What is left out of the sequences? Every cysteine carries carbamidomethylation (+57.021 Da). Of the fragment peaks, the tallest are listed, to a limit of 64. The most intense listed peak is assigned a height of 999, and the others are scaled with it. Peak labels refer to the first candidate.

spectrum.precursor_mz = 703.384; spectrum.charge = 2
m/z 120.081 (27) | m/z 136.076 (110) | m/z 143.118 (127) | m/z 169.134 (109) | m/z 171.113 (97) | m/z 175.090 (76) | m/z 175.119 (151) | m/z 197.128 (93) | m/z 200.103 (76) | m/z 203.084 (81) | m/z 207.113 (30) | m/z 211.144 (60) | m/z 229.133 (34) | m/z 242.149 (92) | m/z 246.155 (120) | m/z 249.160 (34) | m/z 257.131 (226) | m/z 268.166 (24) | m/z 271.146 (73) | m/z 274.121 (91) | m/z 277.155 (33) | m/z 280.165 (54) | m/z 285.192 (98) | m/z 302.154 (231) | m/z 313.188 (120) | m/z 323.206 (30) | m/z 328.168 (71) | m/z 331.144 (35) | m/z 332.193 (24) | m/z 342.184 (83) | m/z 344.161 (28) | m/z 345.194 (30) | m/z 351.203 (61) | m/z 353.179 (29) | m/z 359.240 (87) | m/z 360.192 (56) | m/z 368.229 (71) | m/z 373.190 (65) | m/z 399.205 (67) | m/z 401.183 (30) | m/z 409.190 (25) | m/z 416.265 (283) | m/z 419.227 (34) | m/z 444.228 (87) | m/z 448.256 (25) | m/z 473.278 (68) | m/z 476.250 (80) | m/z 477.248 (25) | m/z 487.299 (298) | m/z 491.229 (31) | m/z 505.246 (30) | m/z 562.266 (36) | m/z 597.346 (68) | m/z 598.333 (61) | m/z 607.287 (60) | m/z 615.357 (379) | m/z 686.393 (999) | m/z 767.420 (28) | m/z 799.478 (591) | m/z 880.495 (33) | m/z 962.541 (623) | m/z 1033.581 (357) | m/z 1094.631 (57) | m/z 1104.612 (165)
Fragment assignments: y7 (686.39); y9 (962.54); y8 (799.48); y6 (615.36); y10 (1033.58); y5 (487.30); y4 (416.27); b3 (302.15); y11 (1104.61); y1 (175.12); a2 (143.12); y2 (246.16); internal LAQ (313.19); Y immonium (136.08); b2 (171.11); internal AGL (242.15); internal MAA (274.12); y3 (359.24); b5 (444.23); internal MA (203.08); internal YLAQ (476.25); internal MA-CO (175.09); internal AQ (200.10); b4 (373.19); y6-NH3 (598.33); b6 (607.29); internal YL-CO (249.16); internal AAYL (419.23); internal YL (277.16); a4 (345.19)
Proposed sequence: GLMAAYLAQAGLAR 0.99
Theoretical neutral mass: 1404.7548 Da; Species: Homo sapiens; Measured neutral mass: 1404.753 Da

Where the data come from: Sampled organism(s): Homo sapiens. Fragmentation: HCD.